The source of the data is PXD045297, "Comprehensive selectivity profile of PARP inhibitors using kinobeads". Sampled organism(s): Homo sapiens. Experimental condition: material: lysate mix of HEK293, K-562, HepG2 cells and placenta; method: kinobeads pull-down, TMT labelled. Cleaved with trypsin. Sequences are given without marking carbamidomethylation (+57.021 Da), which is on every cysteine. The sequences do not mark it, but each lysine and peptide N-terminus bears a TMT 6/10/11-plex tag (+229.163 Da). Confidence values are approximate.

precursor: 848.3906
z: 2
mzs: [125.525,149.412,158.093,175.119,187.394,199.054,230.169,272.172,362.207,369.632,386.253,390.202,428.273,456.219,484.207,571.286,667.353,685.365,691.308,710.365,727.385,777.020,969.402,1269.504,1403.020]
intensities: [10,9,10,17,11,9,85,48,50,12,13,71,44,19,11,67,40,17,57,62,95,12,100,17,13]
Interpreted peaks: 158.093 = y1-NH3 | 175.119 = y1 | 230.169 = intact tag | 272.172 = y2 | 362.207 = a1 | 390.202 = b1 | 428.273 = y3 | 456.219 = internal PSDR | 691.308 = b3 | 710.365 = y6-NH3 | 727.385 = y6 | 969.402 = b5
Assignment: CWDYDPSDRPR [99%]
Modifications: only the fixed ones | Formula: C70[13C]4H107N20[15N]O23S | Monoisotopic mass: 1694.7674 Da | Precursor mass error: -0.4 ppm | Matched intensity: 73% | Cleavages seen: 6 of 10 | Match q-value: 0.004 | Organism: Homo sapiens